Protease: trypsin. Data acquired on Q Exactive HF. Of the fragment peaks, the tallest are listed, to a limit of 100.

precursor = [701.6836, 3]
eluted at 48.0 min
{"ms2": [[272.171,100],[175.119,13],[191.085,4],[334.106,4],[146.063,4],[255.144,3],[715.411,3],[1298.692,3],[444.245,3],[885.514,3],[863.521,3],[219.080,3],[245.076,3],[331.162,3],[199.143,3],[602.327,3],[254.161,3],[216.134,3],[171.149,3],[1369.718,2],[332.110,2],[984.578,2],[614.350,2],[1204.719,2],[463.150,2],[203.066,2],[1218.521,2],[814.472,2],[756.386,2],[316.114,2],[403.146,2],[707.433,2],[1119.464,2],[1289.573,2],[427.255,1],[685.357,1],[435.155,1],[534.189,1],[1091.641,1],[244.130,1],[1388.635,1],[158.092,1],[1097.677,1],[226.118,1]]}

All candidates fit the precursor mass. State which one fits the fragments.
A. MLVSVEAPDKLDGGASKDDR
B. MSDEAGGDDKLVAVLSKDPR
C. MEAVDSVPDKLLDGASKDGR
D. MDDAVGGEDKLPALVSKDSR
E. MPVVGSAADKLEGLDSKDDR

B, MSDEAGGDDKLVAVLSKDPR. b and y ions matched: 2 for A, 16 for B, 2 for C, 2 for D and 1 for E.

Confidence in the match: 99%
Peak labels: {"y1-NH3": 158.092, "y1": 175.119, "a2": 191.085, "int(SD)": 203.066, "int(SK)": 216.134, "b2": 219.080, "int(DK)": 244.130, "int(DE)": 245.076, "y2-H2O": 254.161, "y2-NH3": 255.144, "y2": 272.171, "int(DEA)": 316.114, "int(SKD)": 331.162, "int(SDE)": 332.110, "b3": 334.106, "int(SDEA)": 403.146, "a4": 435.155, "int(LSKD)": 444.245, "b4": 463.150, "b5": 534.189, "y5": 602.327, "y6": 715.411, "y7": 814.472, "y8": 885.514, "y9": 984.578, "y10": 1097.677, "b11": 1119.464, "b12": 1218.521, "b13": 1289.573, "b14": 1388.635}